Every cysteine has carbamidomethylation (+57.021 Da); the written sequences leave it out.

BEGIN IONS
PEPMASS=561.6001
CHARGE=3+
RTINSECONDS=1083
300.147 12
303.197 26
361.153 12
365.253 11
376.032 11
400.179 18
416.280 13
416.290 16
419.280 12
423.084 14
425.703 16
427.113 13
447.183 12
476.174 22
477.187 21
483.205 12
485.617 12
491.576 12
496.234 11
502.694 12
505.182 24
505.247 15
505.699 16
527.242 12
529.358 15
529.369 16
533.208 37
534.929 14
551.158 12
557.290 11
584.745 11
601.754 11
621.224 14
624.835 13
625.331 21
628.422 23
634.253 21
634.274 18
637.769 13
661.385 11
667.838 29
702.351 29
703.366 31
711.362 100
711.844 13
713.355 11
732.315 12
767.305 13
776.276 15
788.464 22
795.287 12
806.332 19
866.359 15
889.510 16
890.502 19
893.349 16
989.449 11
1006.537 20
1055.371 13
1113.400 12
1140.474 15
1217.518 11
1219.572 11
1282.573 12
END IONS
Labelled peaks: 711.362 = y13²⁺; 702.351 = y13-H2O²⁺; 667.838 = y12²⁺; 303.197 = y3; 788.464 = y7; 634.274 = b11²⁺; 416.290 = y4; 889.510 = y8; 529.369 = y5; 776.276 = b7-H2O; 1055.371 = b9; 361.153 = int TCV
Candidate: TCSSDKDTCVLLVGK, 99%
Mods: only the fixed ones; Formula: C68H119N19O26S2; Calculated mass: 1681.8015 Da; Stretches of unproven order: T1-C2, S4-D7, V13-K15

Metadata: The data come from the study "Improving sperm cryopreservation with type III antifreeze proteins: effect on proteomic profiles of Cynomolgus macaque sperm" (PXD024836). The sample: organism: Macaca fascicularis; material: sperm. The proteins underwent trypsin digestion. Spectrometer: timsTOF Pro.